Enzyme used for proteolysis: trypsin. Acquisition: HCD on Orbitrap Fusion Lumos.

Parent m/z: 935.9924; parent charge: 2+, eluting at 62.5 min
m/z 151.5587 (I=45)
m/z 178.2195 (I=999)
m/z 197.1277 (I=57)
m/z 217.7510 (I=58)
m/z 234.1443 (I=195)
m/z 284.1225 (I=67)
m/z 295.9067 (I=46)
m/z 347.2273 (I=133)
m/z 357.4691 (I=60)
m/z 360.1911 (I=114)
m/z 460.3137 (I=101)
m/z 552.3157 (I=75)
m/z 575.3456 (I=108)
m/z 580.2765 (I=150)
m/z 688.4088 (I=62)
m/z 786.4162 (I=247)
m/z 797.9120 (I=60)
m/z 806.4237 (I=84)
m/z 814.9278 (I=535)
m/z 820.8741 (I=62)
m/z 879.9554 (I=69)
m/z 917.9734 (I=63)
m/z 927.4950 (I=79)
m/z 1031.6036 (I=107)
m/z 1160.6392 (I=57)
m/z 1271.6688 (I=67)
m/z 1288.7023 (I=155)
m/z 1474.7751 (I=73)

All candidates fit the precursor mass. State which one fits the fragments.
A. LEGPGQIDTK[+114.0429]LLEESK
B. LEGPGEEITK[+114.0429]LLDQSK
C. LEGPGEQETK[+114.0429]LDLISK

Candidate C. Compare the matched b and y ions: 4 for A, 5 for B and 10 for C.

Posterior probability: 99%
Peaks accounted for: y2 234.1443; internal EGP 284.1225; y3 347.2273; y4 460.3137; y5 575.3456; y13^2 786.4162; y14-NH3^2 806.4237; y14^2 814.9278; p-NH3^2 927.4950; y8 1031.6036; y9 1160.6392; y10-NH3 1271.6688; y10 1288.7023; y12 1474.7751